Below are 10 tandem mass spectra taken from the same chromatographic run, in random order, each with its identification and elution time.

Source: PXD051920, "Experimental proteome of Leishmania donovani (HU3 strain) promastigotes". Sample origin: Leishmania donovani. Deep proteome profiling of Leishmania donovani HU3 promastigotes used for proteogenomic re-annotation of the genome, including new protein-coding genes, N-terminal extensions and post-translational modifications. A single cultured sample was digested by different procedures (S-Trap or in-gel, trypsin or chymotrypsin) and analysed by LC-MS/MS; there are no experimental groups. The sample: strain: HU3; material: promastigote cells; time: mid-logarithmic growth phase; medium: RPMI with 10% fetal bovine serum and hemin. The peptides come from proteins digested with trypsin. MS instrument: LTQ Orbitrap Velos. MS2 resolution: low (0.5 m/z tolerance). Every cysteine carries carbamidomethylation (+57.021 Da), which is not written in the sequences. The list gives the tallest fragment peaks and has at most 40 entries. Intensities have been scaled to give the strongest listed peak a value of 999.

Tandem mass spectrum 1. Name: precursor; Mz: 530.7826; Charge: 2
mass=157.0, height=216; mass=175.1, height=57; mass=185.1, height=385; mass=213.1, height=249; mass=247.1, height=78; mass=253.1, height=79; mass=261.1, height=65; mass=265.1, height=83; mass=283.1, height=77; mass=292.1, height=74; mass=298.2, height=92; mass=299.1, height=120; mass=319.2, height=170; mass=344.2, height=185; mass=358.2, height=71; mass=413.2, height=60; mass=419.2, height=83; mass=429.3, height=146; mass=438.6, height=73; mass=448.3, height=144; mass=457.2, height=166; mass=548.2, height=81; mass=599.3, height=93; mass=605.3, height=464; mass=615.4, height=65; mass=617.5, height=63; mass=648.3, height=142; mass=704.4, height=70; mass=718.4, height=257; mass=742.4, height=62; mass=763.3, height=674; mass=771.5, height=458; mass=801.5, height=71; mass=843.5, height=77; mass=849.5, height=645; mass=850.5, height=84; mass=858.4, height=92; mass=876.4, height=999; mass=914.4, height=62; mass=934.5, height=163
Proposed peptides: {"ALLDEAETAK": "99%"}
Assigned peaks: a2 = 157.0 | b2 = 185.1 | b3 = 298.2 | y3 = 319.2 | b4 = 413.2 | y4 = 448.3 | y6 = 648.3 | b7 = 742.4 | y7 = 763.3 | b8 = 843.5 | y8-18 = 858.4 | y8 = 876.4 | b9 = 914.4
RT (min): 70.2

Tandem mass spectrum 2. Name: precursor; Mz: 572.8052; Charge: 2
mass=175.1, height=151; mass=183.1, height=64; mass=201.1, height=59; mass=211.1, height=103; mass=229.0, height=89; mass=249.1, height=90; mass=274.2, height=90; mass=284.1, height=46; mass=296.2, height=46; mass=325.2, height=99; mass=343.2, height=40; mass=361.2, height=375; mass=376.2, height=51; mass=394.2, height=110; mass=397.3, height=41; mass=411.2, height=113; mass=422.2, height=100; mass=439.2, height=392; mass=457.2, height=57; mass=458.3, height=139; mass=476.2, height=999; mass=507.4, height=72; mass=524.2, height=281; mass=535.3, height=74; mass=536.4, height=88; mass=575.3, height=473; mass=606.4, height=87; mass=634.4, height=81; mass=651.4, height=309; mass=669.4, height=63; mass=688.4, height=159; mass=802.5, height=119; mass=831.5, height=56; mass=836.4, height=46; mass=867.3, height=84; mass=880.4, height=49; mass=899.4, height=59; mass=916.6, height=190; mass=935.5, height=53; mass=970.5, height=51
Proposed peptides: {"EVNNLVDSVR": "99%"}
Assigned peaks: y1 = 175.1 | a2 = 201.1 | b2-18 = 211.1 | b2 = 229.0 | y2 = 274.2 | b3-18 = 325.2 | y3 = 361.2 | b4-18 = 439.2 | b4 = 457.2 | y4-18 = 458.3 | y4 = 476.2 | y5 = 575.3 | b6-18 = 651.4 | b6 = 669.4 | y6 = 688.4 | y7 = 802.5 | y8-17 = 899.4 | y8 = 916.6 | b9 = 970.5
RT (min): 80.1

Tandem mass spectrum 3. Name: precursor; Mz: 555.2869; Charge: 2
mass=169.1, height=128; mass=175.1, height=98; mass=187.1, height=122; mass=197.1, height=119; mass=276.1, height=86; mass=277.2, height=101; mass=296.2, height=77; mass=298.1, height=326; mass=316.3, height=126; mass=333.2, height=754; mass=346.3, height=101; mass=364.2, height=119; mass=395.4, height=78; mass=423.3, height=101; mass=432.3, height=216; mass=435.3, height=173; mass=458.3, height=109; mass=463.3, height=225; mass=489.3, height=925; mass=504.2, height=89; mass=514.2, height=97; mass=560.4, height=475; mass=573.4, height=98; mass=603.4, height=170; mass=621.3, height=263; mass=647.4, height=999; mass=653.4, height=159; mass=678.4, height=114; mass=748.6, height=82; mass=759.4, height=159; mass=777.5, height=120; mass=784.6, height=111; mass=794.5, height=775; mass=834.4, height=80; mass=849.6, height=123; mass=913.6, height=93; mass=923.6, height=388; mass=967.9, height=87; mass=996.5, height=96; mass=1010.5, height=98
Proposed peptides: {"VSEFSAGVGTR": "99%"}
Assigned peaks: b2-18 = 169.1 | y1 = 175.1 | b2 = 187.1 | y2 = 276.1 | b3-18 = 298.1 | b3 = 316.3 | y3 = 333.2 | y4 = 432.3 | a4 = 435.3 | b4 = 463.3 | y5 = 489.3 | y6 = 560.4 | b6-18 = 603.4 | b6 = 621.3 | y7 = 647.4 | b7 = 678.4 | b8-18 = 759.4 | b8 = 777.5 | y8 = 794.5 | b9 = 834.4 | y9 = 923.6 | y10 = 1010.5
RT (min): 61.7

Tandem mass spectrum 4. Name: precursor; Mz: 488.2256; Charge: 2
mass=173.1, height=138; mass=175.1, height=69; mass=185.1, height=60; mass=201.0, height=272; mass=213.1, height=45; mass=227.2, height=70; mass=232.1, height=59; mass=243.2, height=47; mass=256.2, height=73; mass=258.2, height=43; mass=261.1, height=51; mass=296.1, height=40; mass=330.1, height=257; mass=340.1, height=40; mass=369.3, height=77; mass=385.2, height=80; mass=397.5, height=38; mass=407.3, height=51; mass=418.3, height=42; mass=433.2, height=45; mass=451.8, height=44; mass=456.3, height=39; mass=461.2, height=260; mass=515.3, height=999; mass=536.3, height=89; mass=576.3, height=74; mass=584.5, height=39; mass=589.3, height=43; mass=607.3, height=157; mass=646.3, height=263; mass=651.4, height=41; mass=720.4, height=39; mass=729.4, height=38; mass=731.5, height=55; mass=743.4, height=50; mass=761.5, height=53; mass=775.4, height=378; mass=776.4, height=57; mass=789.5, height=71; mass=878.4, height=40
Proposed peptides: {"AEEMPWGR": "99%"}
Assigned peaks: a2 = 173.1 | y1 = 175.1 | b2 = 201.0 | y2 = 232.1 | y4^2+ = 258.2 | b3 = 330.1 | y3 = 418.3 | a4 = 433.2 | b4 = 461.2 | y4 = 515.3 | y5 = 646.3 | y6 = 775.4 | y6 M+1 = 776.4
RT (min): 83.2

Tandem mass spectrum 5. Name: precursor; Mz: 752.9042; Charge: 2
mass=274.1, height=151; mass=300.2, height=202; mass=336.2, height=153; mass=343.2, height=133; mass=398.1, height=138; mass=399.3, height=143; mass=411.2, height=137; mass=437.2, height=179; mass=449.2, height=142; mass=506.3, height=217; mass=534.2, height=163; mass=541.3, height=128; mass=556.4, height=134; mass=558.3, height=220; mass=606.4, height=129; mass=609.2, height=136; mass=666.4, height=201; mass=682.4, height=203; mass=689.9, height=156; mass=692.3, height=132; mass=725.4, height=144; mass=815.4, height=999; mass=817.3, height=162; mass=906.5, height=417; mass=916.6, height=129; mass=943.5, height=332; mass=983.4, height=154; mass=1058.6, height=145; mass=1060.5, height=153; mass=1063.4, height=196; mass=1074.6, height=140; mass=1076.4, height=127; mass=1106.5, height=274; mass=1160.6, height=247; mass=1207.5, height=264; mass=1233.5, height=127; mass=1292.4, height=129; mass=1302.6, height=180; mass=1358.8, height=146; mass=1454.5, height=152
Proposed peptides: {"AIITYKPCFYTK": "99%"}
Assigned peaks: b4 = 399.3 | y3 = 411.2 | y4-17 = 541.3 | y4 = 558.3 | y6 = 815.4 | y7 = 943.5 | y8 = 1106.5 | y9 = 1207.5 | y10-18 = 1302.6 | b11 = 1358.8
RT (min): 108.1

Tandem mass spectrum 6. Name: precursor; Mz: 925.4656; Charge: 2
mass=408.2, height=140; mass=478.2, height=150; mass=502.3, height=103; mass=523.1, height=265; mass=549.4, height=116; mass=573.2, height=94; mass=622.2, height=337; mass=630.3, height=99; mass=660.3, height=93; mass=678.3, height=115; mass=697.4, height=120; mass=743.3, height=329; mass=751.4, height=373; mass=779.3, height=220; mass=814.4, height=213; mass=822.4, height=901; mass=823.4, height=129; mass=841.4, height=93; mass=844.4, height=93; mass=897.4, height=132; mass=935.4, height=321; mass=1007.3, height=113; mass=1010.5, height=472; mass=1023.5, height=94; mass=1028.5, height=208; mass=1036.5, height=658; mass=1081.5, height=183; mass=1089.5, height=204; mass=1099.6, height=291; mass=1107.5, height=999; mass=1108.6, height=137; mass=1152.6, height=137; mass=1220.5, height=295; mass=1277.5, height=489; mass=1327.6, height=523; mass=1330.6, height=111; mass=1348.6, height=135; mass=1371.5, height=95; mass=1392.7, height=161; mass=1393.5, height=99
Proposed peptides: {"AADMLAGIATLAEVDCTK": "99%"}
Assigned peaks: y3 = 408.2 | b5 = 502.3 | y4 = 523.1 | b6 = 573.2 | y5 = 622.2 | b7 = 630.3 | b8 = 743.3 | y6 = 751.4 | b9 = 814.4 | y7 = 822.4 | y7 M+1 = 823.4 | b10-18 = 897.4 | y8 = 935.4 | b11-18 = 1010.5 | b11 = 1028.5 | y9 = 1036.5 | b12-18 = 1081.5 | y10-18 = 1089.5 | b12 = 1099.6 | y10 = 1107.5 | y10 M+1 = 1108.6 | y11 = 1220.5 | y12 = 1277.5 | b14 = 1327.6 | y13-18 = 1330.6 | y13 = 1348.6
RT (min): 166.3

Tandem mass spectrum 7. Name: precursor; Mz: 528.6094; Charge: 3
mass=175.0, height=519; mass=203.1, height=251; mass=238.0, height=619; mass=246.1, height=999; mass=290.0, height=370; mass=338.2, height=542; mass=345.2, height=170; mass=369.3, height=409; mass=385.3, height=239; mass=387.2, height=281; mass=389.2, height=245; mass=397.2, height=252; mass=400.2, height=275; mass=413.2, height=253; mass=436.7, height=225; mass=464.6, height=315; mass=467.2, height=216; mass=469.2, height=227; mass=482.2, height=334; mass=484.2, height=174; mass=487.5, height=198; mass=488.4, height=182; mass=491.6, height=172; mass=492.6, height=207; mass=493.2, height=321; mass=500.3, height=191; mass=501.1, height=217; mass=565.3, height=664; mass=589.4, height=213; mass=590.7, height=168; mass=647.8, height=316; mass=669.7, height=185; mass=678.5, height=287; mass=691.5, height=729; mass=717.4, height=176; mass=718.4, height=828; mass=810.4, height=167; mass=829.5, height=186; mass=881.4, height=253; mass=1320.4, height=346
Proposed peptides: {"AMSPAPTHILGFDAR": "99%"}
Assigned peaks: y1 or a2 = 175.0 | b2 = 203.1 | y2 = 246.1 | b3 = 290.0 | b4 = 387.2 | b8^2+ = 397.2 | y11^3+ = 400.2 | y8^2+ = 464.6 | y5 = 565.3 | y12^2+ = 647.8 | b13^2+ = 669.7 | y6 = 678.5 | y13^2+ = 691.5
RT (min): 118.7

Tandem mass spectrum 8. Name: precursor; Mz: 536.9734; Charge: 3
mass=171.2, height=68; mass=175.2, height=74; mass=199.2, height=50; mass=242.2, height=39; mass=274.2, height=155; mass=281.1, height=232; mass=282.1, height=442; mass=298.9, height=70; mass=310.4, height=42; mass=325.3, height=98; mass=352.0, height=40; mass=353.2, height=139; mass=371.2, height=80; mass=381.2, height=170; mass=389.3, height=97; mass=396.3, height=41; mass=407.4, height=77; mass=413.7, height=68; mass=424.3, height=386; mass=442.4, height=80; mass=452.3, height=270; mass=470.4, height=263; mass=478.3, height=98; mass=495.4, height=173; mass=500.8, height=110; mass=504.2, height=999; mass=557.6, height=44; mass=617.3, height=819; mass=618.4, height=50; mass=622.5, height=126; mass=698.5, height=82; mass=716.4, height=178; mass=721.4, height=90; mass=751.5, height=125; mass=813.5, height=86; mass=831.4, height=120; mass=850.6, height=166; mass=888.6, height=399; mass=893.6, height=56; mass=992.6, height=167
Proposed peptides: {"AAPIAVVVGDVLDDVR": "99%"}
Assigned peaks: y1 = 175.2 | y2 = 274.2 | a4 = 325.3 | b4 = 353.2 | y3-18 = 371.2 | y3 = 389.3 | a5 = 396.3 | b5 = 424.3 | a6 = 495.4 | y4 = 504.2 | y5 = 617.3 | y5 M+1 = 618.4 | b7 = 622.5 | y6-18 = 698.5 | y6 = 716.4 | b8 = 721.4 | y7-18 = 813.5 | y7 = 831.4 | y8 = 888.6 | b10 = 893.6 | b11 = 992.6
RT (min): 184.5

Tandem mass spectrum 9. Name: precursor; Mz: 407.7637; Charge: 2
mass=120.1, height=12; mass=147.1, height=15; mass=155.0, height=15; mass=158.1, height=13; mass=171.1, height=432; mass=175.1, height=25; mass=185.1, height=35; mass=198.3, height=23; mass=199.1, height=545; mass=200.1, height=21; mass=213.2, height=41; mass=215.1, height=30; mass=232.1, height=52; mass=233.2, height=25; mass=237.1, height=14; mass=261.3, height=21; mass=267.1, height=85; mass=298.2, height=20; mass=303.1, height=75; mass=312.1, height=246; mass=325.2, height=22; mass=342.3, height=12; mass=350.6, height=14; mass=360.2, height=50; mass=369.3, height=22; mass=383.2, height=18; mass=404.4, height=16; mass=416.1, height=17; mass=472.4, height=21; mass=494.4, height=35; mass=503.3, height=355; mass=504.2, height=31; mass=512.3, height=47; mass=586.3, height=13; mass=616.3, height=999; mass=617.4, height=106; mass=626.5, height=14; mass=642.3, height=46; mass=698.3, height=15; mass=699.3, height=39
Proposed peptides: {"VVIVTAGR": "99%"}
Assigned peaks: a2 = 171.1 | y1 = 175.1 | b2 = 199.1 | y2-17 = 215.1 | y2 = 232.1 | y3 = 303.1 | b3 = 312.1 | b5-18 = 494.4 | y5 = 503.3 | y5 M+1 = 504.2 | b5 = 512.3 | y6 = 616.3 | y6 M+1 = 617.4
RT (min): 47.2

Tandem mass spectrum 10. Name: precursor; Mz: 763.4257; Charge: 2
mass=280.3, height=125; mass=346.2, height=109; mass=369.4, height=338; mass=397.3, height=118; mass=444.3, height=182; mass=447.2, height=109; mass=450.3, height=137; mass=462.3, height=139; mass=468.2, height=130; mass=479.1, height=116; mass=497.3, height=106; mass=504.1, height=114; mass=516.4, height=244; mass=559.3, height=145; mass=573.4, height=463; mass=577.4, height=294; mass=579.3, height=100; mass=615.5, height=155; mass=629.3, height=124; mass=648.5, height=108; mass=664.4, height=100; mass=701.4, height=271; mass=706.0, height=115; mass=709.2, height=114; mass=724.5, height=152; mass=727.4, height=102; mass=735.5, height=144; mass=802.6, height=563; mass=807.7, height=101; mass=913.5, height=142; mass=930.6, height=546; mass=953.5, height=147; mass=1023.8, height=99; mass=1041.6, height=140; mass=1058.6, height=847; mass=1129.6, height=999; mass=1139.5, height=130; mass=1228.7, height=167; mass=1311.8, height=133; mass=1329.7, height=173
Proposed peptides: {"VPTVAQQTQGEVIR": "99%"}
Assigned peaks: b3-18 = 280.3 | y3-18 or a4 = 369.4 | b4 = 397.3 | b5-18 = 450.3 | b5 = 468.2 | y4 = 516.4 | y5 = 573.4 | b6-17 = 579.3 | y6 = 701.4 | b7 = 724.5 | y7 = 802.6 | y8-17 = 913.5 | y8 = 930.6 | b9 = 953.5 | y9-17 = 1041.6 | y9 = 1058.6 | y10 = 1129.6 | b11 = 1139.5 | y11 = 1228.7 | y12 = 1329.7
RT (min): 79.2